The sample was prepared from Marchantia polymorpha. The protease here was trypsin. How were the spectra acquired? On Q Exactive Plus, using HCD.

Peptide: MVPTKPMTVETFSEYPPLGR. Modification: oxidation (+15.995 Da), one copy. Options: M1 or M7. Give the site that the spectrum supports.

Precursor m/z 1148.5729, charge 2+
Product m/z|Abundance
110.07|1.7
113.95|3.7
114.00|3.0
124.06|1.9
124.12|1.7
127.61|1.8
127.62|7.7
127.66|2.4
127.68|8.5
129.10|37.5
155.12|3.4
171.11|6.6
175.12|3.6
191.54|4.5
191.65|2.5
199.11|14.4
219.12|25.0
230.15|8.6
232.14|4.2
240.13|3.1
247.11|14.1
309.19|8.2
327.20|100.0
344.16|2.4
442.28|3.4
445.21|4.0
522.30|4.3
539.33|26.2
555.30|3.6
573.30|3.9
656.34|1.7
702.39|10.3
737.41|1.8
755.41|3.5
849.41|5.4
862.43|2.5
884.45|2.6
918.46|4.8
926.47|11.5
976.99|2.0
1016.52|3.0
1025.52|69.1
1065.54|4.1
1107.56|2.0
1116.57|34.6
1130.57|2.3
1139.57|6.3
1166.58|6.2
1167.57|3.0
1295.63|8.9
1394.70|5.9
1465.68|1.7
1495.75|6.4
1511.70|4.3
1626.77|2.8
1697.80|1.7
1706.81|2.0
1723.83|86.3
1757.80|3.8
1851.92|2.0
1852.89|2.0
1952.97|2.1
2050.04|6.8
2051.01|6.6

Assigned site M1: M(ox)VPTKPMTVETFSEYPPLGR. b2 at 247.11, y18²⁺ at 1025.52 and y15 at 1723.83 can be matched with the modification on M1, but not with it on M7.

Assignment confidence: secure, 99%
Peak annotations: 327.20: internal PTK, 1723.83: y15, 1025.52: y18²⁺, 1116.57: precursor-CH4SO²⁺, 539.33: y5, 219.12: a2, 199.11: internal PT, 247.11: b2, 926.47: y16²⁺, 702.39: y6, 1295.63: y11, 230.15: internal TK, 309.19: internal PTK-H2O, 2050.04: y18, 171.11: internal LG, 1495.75: y13, 1139.57: precursor-H2O²⁺, 1166.58: y10, 1394.70: y12, 918.46: y8, 522.30: y5-NH3, 232.14: y2, 1065.54: y9, 445.21: b4, 573.30: b5, 1757.80: b15, 555.30: b5-H2O, 175.12: y1, 442.28: y4, 1016.52: y18-H2O²⁺, 1626.77: y14, 862.43: y15²⁺, 344.16: b3, 1130.57: b10, 1952.97: y17, 1851.92: y16, 1706.81: y15-NH3, 976.99: y17²⁺, 1465.68: b13, 656.34: internal PTKPMT